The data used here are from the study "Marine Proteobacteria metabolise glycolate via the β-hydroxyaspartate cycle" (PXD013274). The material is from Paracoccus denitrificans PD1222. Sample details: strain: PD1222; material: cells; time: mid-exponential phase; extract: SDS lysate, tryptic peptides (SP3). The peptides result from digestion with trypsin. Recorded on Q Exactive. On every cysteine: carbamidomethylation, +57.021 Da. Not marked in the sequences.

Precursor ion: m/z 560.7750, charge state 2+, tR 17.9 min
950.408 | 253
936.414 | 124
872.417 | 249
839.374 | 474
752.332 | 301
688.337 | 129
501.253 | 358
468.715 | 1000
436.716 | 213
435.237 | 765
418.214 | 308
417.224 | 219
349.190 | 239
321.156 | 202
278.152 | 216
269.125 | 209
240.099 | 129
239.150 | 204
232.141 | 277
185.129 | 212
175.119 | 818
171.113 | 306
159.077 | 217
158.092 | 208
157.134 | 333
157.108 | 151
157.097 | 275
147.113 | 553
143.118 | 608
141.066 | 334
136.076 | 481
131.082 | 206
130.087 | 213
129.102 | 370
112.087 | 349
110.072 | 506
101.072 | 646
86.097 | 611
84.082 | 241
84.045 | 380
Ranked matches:
1. IAPSGTNM(+15.99)TGR	99%
Modifications: oxidation on M8 | Theoretical neutral mass: 1119.5343 Da | Error: +1.1 ppm | Share of listed intensity explained: 37% | Backbone bonds with an ion: 5 of 10 | Organism: Paracoccus denitrificans | Precursor neutral mass: 1119.535 Da | Order not fixed by the main ion series: I1-A2, G5-T9
Fragment annotation: 86.097 (imm L/I), 112.087 (imm R-17), 157.108 (y(1)-18), 157.134 (a(2)), 158.092 (y(1)-17), 175.119 (y(1)), 185.129 (b(2)), 232.141 (y(2)), 436.716 (y(9)-64^2), 468.715 (y(9)^2), 688.337 (y(7)-64), 752.332 (y(7)), 839.374 (y(8)), 936.414 (y(9))